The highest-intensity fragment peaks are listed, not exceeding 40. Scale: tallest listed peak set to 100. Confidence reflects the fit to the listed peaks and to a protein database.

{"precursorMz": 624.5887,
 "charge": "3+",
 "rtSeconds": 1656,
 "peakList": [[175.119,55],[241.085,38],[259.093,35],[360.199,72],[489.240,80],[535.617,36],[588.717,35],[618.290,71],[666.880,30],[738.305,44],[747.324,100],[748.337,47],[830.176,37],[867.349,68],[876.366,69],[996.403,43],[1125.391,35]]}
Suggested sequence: IHDQDEEEEEEEGQR
Confidence: 99%
Competing matches: none found
Mods: none
Calculated monoisotopic mass: 1870.7453 Da
Precursor mass error: -0.6 ppm
Matched intensity: 71%
Bonds covered: 8 of 14
Protein match: NSFL1 cofactor p47 (Nsfl1c, Q9CZ44)
Location: 79-93
Peptide ends: one end was not made by the enzyme
Residues the ladder does not order: I1-E6, G13-Q14
Interpreted peaks: 175.119 (y1), 259.093 (internal-EE), 360.199 (y3), 489.240 (y4), 618.290 (y5), 738.305 (b6), 747.324 (y6), 867.349 (b7), 876.366 (y7), 996.403 (b8)

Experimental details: Biological source: Mus musculus. Proteins were subjected to digestion with trypsin. Note that the data were acquired on Orbitrap Exploris 480 with HCD fragmentation.